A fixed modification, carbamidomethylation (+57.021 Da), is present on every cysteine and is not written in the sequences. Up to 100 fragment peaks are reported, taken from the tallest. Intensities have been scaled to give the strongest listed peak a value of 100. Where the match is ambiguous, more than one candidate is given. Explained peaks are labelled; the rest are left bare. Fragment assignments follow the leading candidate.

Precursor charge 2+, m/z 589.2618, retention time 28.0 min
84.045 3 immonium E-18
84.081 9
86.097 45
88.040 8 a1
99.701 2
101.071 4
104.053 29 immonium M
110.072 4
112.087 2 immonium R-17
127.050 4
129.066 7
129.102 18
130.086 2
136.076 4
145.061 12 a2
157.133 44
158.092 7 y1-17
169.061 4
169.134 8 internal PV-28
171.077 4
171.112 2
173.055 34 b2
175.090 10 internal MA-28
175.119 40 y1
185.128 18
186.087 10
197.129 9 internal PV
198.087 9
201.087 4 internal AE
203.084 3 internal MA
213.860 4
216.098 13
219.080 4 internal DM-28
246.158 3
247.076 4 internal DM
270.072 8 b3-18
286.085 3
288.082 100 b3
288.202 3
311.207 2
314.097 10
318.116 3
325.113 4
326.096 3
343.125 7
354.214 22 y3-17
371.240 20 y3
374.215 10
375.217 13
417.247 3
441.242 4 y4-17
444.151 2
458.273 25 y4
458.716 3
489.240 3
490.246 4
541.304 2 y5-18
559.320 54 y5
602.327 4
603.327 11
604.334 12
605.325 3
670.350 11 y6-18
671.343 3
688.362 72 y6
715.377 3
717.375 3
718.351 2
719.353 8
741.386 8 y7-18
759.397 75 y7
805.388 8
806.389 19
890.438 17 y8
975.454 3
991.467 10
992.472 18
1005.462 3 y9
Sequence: DGDMAETSPVR
Assignment confidence: 99%
Formula: C46H76N14O20S; Precursor mass error: +0.8 ppm; Matched intensity: 60%; Backbone bonds with an ion: 8 of 10; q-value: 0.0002

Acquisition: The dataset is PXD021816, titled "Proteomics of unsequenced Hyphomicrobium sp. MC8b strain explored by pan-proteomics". Origin (species): Hyphomicrobium sp. MC8b. The protease used was trypsin. Instrument for these spectra: Q Exactive HF.